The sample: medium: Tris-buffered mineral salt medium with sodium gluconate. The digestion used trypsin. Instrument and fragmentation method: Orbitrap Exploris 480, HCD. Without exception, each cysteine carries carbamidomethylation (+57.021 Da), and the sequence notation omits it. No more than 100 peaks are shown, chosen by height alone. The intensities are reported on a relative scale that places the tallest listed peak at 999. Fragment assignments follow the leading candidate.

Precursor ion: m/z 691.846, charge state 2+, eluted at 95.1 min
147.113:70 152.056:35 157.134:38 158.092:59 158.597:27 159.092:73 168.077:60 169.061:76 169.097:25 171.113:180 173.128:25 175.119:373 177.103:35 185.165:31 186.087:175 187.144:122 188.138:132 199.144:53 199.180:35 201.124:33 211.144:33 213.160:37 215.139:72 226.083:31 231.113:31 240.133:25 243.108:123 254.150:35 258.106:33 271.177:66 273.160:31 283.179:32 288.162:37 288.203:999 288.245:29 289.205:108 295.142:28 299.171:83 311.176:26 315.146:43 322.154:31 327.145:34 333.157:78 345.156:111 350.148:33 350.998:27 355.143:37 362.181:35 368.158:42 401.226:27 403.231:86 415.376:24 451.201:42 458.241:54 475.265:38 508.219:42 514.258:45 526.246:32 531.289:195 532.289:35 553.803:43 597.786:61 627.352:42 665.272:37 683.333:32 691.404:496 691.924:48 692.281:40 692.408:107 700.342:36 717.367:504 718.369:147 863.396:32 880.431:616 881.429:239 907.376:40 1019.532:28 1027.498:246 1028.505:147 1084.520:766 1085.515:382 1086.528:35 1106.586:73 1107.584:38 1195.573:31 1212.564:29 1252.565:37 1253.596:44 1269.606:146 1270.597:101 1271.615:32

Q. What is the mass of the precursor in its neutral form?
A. 1381.677 Da = 2 × (m/z − 1.00728).

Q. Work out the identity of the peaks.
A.
288.203	y2
1084.520	y8
880.431	y6
717.367	y5
1085.515	y8 M+1
175.119	y1
1027.498	y7
881.429	y6 M+1
531.289	y4
171.113	b2
186.087	GQ internal
718.369	y5 M+1
1028.505	y7 M+1
1269.606	y10
243.108	GQG internal
289.205	y2 M+1
403.231	y3
299.171	b3
333.157	QGF internal
159.092	W immonium
271.177	a3
597.786	y9-H2O++
158.092	y1-NH3
514.258	y7++
315.146	WQ internal
368.158	GFY internal
1252.565	y10-NH3
700.342	y5-NH3
532.289	y4 M+1
1086.528	y8 M+2
350.148	YW internal
683.333	precursor-NH3++
322.154	YW-CO internal

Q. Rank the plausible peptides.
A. LGQGFYWQDIR - near certain, 99%

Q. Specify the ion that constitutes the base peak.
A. You are looking at y2 at m/z 288.203, which corresponds to the last 2 residues (IR), charge 1+.